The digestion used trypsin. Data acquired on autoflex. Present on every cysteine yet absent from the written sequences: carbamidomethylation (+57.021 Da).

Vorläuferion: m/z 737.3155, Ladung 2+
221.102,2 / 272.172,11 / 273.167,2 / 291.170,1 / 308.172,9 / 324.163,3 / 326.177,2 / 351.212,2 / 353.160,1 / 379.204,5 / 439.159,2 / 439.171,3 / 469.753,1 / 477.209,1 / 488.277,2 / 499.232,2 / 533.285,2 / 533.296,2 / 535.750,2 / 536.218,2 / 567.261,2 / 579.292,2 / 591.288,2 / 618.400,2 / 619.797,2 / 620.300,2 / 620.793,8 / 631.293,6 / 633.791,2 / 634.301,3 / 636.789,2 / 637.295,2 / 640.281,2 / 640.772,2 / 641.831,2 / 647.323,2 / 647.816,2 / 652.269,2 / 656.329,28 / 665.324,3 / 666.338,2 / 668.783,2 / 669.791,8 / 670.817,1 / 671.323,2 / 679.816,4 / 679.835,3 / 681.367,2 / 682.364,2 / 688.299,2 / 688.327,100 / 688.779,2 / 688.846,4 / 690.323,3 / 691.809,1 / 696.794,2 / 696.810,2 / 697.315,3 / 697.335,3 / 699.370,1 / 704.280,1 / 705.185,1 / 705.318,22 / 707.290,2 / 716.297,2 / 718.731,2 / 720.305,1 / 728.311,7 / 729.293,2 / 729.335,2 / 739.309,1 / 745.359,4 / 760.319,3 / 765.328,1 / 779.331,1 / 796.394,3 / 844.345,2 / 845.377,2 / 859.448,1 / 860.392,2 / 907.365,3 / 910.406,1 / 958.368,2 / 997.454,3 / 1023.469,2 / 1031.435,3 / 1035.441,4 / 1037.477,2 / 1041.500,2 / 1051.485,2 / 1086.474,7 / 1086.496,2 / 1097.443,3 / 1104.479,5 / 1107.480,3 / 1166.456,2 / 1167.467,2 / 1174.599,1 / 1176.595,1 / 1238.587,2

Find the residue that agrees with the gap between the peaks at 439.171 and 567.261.
Gap 128.090: lysine (K), residue mass 128.095.

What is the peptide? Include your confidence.
HGLAHDEM(+15.99)KS(+79.97)PR 0.99

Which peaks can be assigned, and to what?
272.17	y2
308.17	b3
351.21	a4
379.20	b4
439.17	y3
499.23	y8-H3PO4²⁺
567.26	y4
591.29	y10-H3PO4²⁺
619.80	y11-H3PO4²⁺
620.30	y11-H3PO4²⁺+i
631.29	b6
636.79	y11-CH4SO²⁺
637.30	y11-CH4SO²⁺+i
640.28	y10²⁺
668.78	y11²⁺
688.33	p-H3PO4²⁺
705.32	p-CH4SO²⁺
728.31	p-H2O²⁺
745.36	y6-H3PO4
860.39	y7-H3PO4
907.37	b8
958.37	y7
997.45	y8-H3PO4
1104.48	b10-H3PO4
1166.46	y9
1167.47	y9+i
1238.59	y11-H3PO4

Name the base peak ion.
m/z 688.327 is due to p-H3PO4²⁺, that is, the whole peptide after loss of phosphoric acid.

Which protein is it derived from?
Thyroid hormone receptor-associated protein 3 (THRAP3, Q9Y2W1), residues 689 to 700.

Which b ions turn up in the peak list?
b3, b4, b6 and b8.